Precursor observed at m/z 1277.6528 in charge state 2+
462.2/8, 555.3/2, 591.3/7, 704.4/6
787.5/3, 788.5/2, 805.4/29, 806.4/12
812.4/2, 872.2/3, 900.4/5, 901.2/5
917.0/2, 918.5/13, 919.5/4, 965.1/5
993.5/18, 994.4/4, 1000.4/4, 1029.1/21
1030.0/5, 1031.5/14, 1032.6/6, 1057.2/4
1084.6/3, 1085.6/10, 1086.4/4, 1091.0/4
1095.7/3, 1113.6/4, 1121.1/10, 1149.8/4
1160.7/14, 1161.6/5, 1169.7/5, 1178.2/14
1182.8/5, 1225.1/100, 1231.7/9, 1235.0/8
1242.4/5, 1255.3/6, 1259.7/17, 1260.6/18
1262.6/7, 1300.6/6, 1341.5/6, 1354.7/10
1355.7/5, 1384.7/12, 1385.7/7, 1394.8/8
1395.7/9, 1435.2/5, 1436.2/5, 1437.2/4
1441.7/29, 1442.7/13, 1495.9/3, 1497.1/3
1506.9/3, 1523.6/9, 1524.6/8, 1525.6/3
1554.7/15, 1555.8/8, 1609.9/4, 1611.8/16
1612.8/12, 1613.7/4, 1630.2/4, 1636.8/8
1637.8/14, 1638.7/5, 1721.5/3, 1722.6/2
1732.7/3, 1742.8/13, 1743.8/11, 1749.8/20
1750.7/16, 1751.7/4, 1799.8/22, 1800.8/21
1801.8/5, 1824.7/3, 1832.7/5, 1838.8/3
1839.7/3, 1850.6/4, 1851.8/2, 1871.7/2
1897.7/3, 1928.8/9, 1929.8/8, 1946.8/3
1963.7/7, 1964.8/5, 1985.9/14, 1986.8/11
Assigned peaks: none made
Ranked matches: unassigned

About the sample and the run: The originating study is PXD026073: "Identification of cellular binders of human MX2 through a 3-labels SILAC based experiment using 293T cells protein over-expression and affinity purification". The sample comes from Homo sapiens. The digesting enzyme was trypsin. Instrument used: LTQ Orbitrap Velos. Low-resolution MS/MS; allow 0.5 m/z on fragment masses.